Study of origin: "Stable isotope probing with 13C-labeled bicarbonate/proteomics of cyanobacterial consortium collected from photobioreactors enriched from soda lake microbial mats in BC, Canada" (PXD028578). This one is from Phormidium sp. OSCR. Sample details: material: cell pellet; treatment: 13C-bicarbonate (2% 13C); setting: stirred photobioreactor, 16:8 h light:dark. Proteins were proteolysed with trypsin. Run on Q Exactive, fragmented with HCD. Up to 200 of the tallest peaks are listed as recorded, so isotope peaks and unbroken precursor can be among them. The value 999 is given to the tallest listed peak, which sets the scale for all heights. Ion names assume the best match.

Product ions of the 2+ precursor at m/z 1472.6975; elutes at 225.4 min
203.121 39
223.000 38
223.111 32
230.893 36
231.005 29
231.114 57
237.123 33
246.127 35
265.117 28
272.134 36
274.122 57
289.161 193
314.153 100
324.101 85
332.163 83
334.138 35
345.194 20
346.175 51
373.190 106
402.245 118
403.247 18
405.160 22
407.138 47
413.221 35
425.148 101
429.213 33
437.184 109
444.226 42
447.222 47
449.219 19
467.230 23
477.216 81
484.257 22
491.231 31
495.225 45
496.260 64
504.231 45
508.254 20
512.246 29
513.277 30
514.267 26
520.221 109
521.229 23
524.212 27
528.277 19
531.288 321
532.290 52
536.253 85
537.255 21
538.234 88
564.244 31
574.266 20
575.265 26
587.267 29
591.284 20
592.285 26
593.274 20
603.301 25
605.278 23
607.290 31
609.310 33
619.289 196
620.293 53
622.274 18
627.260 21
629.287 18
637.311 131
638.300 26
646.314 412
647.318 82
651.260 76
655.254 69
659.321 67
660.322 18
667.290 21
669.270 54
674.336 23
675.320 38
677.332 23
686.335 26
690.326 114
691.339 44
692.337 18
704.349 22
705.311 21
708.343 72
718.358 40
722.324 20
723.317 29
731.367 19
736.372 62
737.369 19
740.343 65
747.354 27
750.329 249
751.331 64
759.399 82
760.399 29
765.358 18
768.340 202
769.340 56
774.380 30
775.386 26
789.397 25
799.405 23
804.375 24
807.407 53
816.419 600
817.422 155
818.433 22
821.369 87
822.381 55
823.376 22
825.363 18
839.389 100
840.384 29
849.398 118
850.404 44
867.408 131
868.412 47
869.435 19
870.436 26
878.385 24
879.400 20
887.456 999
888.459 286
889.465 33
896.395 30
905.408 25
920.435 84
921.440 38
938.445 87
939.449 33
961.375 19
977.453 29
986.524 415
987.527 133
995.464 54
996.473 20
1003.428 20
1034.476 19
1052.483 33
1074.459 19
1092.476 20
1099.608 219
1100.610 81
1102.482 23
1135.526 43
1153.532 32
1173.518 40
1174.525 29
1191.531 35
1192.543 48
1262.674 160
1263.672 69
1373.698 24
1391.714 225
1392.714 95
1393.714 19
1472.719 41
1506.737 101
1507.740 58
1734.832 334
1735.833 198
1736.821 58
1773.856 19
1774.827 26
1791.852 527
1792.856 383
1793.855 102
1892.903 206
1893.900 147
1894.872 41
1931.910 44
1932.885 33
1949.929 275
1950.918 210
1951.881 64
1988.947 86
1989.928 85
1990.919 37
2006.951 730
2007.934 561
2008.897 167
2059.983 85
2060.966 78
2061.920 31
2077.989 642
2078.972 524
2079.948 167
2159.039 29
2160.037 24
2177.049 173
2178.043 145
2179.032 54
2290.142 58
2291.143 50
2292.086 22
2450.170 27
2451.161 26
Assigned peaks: 203.121 = a2, 231.114 = b2, 237.123 = internal-TY-CO, 246.127 = internal-C(cam)L-CO, 265.117 = internal-TY, 272.134 = y2-NH3, 274.122 = internal-C(cam)L, 289.161 = y2, 314.153 = b3-H2O, 324.101 = internal-YC(cam), 332.163 = b3, 373.190 = internal-C(cam)LV, 402.245 = y3, 403.247 = y3 M+1, 407.138 = internal-TYC(cam)-H2O, 425.148 = internal-TYC(cam), 437.184 = internal-YC(cam)L, 444.226 = internal-C(cam)LVA, 467.230 = a4, 477.216 = b4-H2O, 495.225 = b4, 513.277 = y4-H2O, 524.212 = internal-VTYC(cam), 531.288 = y4, 532.290 = y4 M+1, 536.253 = internal-YC(cam)LV, 537.255 = internal-YC(cam)LV M+1, 538.234 = internal-TYC(cam)L, 627.260 = a5, 629.287 = y5-NH3, 646.314 = y5, 647.318 = y5 M+1, 655.254 = b5, 740.343 = a6, 750.329 = b6-H2O, 751.331 = b6-H2O M+1, 759.399 = y6, 760.399 = y6 M+1, 768.340 = b6, 769.340 = b6 M+1, 816.419 = y7, 817.422 = y7 M+1, 849.398 = b7-H2O, 850.404 = b7-H2O M+1, 867.408 = b7, 868.412 = b7 M+1, 870.436 = y8-NH3, 887.456 = y8, 888.459 = y8 M+1, 889.465 = y8 M+2, 920.435 = b8-H2O, 921.440 = b8-H2O M+1, 938.445 = b8, 939.449 = b8 M+1, 977.453 = b9-H2O, 986.524 = y9, 987.527 = y9 M+1, 995.464 = b9, 996.473 = b9 M+1, 1034.476 = b10-H2O, 1052.483 = b10, 1099.608 = y10, 1100.610 = y10 M+1, 1135.526 = b11-H2O, 1153.532 = b11, 1192.543 = b12-H2O, 1262.674 = y11, 1263.672 = y11 M+1, 1373.698 = y12-H2O, 1391.714 = y12, 1392.714 = y12 M+1, 1393.714 = y12 M+2, 1506.737 = y13, 1507.740 = y13 M+1, 1734.832 = y15, 1735.833 = y15 M+1, 1736.821 = y15 M+2, 1773.856 = y16-H2O, 1774.827 = y16-NH3, 1791.852 = y16, 1792.856 = y16 M+1, 1793.855 = y16 M+2, 1892.903 = y17, 1893.900 = y17 M+1, 1931.910 = y18-H2O, 1932.885 = y18-NH3, 1949.929 = y18, 1950.918 = y18 M+1, 1988.947 = y19-H2O, 2006.951 = y19, 2059.983 = y20-H2O, 2077.989 = y20, 2159.039 = y21-H2O, 2160.037 = y21-H2O M+1, 2177.049 = y21, 2178.043 = y21 M+1, 2179.032 = y21 M+2, 2290.142 = y22, 2291.143 = y22 M+1, 2450.170 = y23, 2451.161 = y23 M+1
Best match: MVTYC(cam)LVAGGTGPMDEYLVAGIDEINR
Certainty: secure
Elemental formula: C127H202N32O42S3 | Theoretical neutral mass: 2943.3817 Da | Error: -0.4 ppm | Bonds covered: 23 of 26 | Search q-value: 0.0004 | Observed mass: 2943.380 Da | Order taken from the database: M1-V2, P13-M14, N26-R27